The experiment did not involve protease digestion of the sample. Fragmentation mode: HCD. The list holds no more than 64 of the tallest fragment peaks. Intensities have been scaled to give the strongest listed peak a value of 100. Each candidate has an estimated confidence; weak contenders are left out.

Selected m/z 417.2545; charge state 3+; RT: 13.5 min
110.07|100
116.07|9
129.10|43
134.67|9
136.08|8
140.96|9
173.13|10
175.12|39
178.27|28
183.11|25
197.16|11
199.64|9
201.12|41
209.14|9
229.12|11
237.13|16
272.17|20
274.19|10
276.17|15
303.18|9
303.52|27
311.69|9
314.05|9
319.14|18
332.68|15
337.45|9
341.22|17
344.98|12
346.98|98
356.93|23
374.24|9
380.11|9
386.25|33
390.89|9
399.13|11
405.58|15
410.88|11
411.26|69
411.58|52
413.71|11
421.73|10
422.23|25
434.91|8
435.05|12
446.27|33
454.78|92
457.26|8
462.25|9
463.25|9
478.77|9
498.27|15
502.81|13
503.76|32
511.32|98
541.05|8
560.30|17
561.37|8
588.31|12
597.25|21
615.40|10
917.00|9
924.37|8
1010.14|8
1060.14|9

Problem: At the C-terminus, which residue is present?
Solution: Arginine (R)

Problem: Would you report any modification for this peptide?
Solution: No modification to report.

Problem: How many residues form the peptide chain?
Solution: Residues: 10.

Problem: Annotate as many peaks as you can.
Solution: 110.07 (Imm-H) | 511.32 (y8(2+)) | 454.78 (y7(2+)) | 411.26 (precursor-H2O(3+)) | 411.58 (precursor-NH3(3+)) | 201.12 (a2) | 175.12 (y1) | 446.27 (y7-NH3(2+)) | 386.25 (y6(2+)) | 303.52 (y7(3+)) | 341.22 (y8(3+)) | 502.81 (y8-NH3(2+)) | 229.12 (b2) | 615.40 (y5) | 374.24 (y9(3+)) | 303.18 (y2)

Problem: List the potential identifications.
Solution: EVIHRKALQR [secure]